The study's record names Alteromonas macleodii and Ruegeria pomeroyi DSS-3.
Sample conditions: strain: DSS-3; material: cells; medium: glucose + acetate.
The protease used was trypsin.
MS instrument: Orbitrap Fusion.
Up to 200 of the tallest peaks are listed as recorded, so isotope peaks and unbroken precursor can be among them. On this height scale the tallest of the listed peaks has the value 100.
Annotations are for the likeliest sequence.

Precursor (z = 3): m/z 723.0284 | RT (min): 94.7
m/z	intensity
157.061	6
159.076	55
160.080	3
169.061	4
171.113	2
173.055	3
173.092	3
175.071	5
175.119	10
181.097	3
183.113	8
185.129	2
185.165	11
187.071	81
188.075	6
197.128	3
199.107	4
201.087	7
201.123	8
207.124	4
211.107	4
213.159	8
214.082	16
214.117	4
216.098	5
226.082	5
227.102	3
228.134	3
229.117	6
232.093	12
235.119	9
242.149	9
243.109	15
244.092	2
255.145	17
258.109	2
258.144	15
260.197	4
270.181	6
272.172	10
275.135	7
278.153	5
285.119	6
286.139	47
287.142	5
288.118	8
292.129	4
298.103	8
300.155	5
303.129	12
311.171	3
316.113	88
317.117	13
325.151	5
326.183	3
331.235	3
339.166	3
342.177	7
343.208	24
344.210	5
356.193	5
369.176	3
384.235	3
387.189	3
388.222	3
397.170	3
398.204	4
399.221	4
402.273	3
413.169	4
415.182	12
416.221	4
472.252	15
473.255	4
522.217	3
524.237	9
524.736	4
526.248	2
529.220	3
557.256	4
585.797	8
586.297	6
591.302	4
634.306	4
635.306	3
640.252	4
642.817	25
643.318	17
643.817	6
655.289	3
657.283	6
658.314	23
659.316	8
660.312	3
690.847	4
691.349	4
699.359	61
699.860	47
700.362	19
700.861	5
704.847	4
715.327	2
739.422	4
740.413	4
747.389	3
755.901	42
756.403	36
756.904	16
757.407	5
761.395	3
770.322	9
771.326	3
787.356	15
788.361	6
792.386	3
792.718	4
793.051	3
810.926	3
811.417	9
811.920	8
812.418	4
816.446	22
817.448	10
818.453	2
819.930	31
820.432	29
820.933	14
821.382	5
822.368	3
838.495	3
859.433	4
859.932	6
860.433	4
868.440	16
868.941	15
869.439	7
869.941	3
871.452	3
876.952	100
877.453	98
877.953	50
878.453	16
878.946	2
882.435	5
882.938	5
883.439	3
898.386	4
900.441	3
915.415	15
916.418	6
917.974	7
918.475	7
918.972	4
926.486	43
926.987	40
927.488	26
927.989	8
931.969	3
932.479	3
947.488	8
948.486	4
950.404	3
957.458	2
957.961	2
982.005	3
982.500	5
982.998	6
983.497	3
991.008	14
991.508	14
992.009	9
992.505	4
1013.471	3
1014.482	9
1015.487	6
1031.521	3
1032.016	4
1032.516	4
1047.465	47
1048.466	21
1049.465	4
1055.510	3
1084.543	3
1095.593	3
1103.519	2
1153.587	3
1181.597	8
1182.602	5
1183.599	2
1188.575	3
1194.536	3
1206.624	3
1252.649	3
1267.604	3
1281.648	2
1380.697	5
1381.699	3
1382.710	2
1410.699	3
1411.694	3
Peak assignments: 175.119 [y1] | 272.172 [y2] | 343.208 [y3] | 472.252 [y4] | 658.314 [y6] | 787.356 [y7] | 915.415 [y8] | 1014.482 [y9] | 585.797 [y10++] | 642.817 [y11++] | 699.359 [y12++] | 755.901 [y13++] | 819.930 [y14++] | 876.952 [y15++] | 926.486 [y16++] | 991.008 [y17++] | 187.071 [b2] | 316.113 [b3] | 415.182 [b4] | 529.220 [b5] | 657.283 [b6] | 1153.587 [b10] | 255.145 [y2-NH3] | 326.183 [y3-NH3] | 898.386 [y8-NH3] | 1267.604 [y11-NH3] | 634.306 [y11-NH3++] | 690.847 [y12-NH3++] | 747.389 [y13-NH3++] | 810.926 [y14-H2O++] | 811.417 [y14-NH3++] | 868.440 [y15-NH3++] | 917.974 [y16-NH3++] | 982.005 [y17-H2O++] | 982.500 [y17-NH3++] | 169.061 [b2-H2O] | 298.103 [b3-H2O] | 397.170 [b4-H2O] | 640.252 [b6-NH3] | 159.076 [a2] | 288.118 [a3] | 387.189 [a4] | 173.092 [internal AE-CO] | 201.087 [internal AE] | 201.123 [internal EV-CO] | 211.107 [internal EV-H2O] | 214.117 [internal VN] | 228.134 [internal LN] | 229.117 [internal EV] | 242.149 [internal QI] | 243.109 [internal NQ] | 258.109 [internal QE] | 300.155 [internal AEV] | 342.177 [internal VNQ] | 356.193 [internal NQI] | 384.235 [internal LNR] | 160.080 [a2 13C] | 188.075 [b2 13C] | 317.117 [b3 13C] | 344.210 [y3 13C] | 473.255 [y4 13C] | 586.297 [y10++ 13C] | 643.318 [y11++ 13C] | 643.817 [y11++ 13C2] | 659.316 [y6 13C] | 691.349 [y12-NH3++ 13C] | 699.860 [y12++ 13C] | 700.362 [y12++ 13C2] | 700.861 [y12++ 13C3] | 756.403 [y13++ 13C] | 756.904 [y13++ 13C2] | 757.407 [y13++ 13C3] | 788.361 [y7 13C] | 811.920 [y14-NH3++ 13C] | 812.418 [y14-NH3++ 13C2] | 820.432 [y14++ 13C] | 820.933 [y14++ 13C2] | 868.941 [y15-NH3++ 13C] | 869.439 [y15-NH3++ 13C2] | 869.941 [y15-NH3++ 13C3] | 877.453 [y15++ 13C] | 877.953 [y15++ 13C2] | 878.453 [y15++ 13C3] | 916.418 [y8 13C] | 918.475 [y16-NH3++ 13C] | 918.972 [y16-NH3++ 13C2] | 926.987 [y16++ 13C] | 927.488 [y16++ 13C2] | 927.989 [y16++ 13C3] | 982.998 [y17-NH3++ 13C] | 983.497 [y17-NH3++ 13C2] | 991.508 [y17++ 13C] | 992.009 [y17++ 13C2] | 992.505 [y17++ 13C3] | 1015.487 [y9 13C]
ID: DAEVNQILNRVQEGEEAPR
Match confidence: secure
Other contenders: none
Mods: none
Chemical formula: C89H147N29O34
Share of listed intensity explained: 72%
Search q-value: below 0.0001
From protein: Transcription termination/antitermination protein NusG (nusG, Q5LMP7)
Location: 100-118
Species: Ruegeria pomeroyi
Neutral mass: 2166.063 Da
Probable second peptide in the scan: SSGALVGLYQDGKTEMAPHMPTSEAALK, 4+, precursor 723.11. Ions: 175.071 [b2] | 232.093 [b3] | 260.197 [y2] | 303.129 [b4] | 331.235 [y3] | 402.273 [y4] | 816.446 [y8] | 947.488 [y9] | 1084.543 [y10] | 1181.597 [y11]